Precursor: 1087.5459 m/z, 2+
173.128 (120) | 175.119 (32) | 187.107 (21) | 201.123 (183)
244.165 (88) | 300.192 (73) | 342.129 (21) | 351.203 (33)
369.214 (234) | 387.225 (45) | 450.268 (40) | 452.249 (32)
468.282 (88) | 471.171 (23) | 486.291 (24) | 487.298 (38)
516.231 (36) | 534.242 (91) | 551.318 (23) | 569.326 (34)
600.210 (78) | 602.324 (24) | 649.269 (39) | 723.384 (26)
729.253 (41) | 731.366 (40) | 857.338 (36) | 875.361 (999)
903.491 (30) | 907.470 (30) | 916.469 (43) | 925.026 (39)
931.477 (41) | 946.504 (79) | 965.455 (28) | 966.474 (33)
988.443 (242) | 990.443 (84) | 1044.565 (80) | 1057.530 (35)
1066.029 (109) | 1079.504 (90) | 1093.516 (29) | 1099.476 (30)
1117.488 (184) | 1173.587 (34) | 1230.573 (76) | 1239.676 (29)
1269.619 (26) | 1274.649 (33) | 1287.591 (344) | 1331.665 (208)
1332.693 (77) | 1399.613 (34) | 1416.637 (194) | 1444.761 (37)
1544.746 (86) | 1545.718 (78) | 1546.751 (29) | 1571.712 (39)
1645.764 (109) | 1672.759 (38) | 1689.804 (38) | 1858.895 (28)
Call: SLVSVTK(+43.01)EGLELPEDEEEK
Confidence: confident, 99%
Other candidates: none close
Calculated monoisotopic mass: 2173.0638 Da
Precursor error: +6.2 ppm
Intensity explained: 62%
Bond coverage: 12 of 18
Measured neutral mass: 2173.077 Da
Marked peaks:
173.128	a2
187.107	int(VS)
201.123	b2
300.192	b3
342.129	int(PED)
369.214	b4-H2O
387.225	b4
468.282	b5-H2O
471.171	int(PEDE)
486.291	b5
516.231	y4-H2O
534.242	y4
569.326	b6-H2O
600.210	int(PEDEE)
649.269	y5
729.253	int(PEDEEE)
857.338	y7-H2O
875.361	y7
988.443	y8
1099.476	y9-H2O
1117.488	y9
1230.573	y10
1287.591	y11
1399.613	y12-NH3
1416.637	y12

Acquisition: The analysed material came from Homo sapiens. Conditions of this sample: strain: LoVo. The protein sample was treated with trypsin for digestion. Ions fragmented via HCD.